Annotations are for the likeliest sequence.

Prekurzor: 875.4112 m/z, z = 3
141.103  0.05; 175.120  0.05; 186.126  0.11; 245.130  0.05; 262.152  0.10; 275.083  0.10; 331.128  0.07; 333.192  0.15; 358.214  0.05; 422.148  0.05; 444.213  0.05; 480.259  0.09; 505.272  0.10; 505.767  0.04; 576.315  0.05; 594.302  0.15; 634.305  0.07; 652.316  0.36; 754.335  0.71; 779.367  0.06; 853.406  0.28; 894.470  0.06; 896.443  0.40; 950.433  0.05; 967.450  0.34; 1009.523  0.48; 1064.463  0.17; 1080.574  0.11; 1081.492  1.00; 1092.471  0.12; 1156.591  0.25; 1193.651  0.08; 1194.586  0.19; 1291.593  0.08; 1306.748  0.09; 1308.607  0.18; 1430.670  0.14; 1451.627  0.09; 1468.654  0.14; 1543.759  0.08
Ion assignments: 175.120: y1+, 186.126: b1+, 245.130: y2-NH3+, 262.152: y2+, 275.083: int(C[Carbamidomethyl]N), 333.192: b2+, 358.214: int(PFL), 480.259: y4+, 505.272: b8++, 594.302: y5+, 634.305: b5-H2O+, 652.316: b5+, 754.335: y6+, 853.406: y7+, 896.443: b7+, 950.433: y8-NH3+, 967.450: y8+, 1009.523: b8+, 1064.463: y9-NH3+, 1081.492: y9+, 1156.591: b9+, 1194.586: y10+, 1291.593: y11-NH3+, 1308.607: y11+, 1430.670: b11+, 1451.627: y12-NH3+, 1468.654: y12+, 1543.759: b12+
Sequence: [Carbamidomethyl]-KFSTMPFLFC[Carbamidomethyl]NINNVC[Carbamidomethyl]NFASR
Chance of being right: 0.85
Could also be: K[Carbamidomethyl]FSTMPFLFC[Carbamidomethyl]NINNVC[Carbamidomethyl]NFASR (confidence 0.05)
These differ only in where the modification sits.
Modified residues: carbamidomethylation on the N-terminus, carbamidomethylation on C10 and carbamidomethylation on C16
Calculated monoisotopic mass: 2623.2134 Da
Precursor error: -0.6 ppm
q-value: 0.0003
Source protein: Collagen alpha-1(IV) chain (COL4A1, P02462)
Location: 1496-1516
Precursor neutral mass: 2623.212 Da
Residues whose order the peaks leave open: S3-M5, P6-F7, F18-A19

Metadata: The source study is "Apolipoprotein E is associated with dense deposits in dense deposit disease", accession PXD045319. In terms of species, the sample is from Homo sapiens. Recorded for this sample: material: laser-microdissected glomeruli (FFPE kidney biopsy); clinical group: C3 glomerulonephritis. Proteins were cut into peptides with trypsin.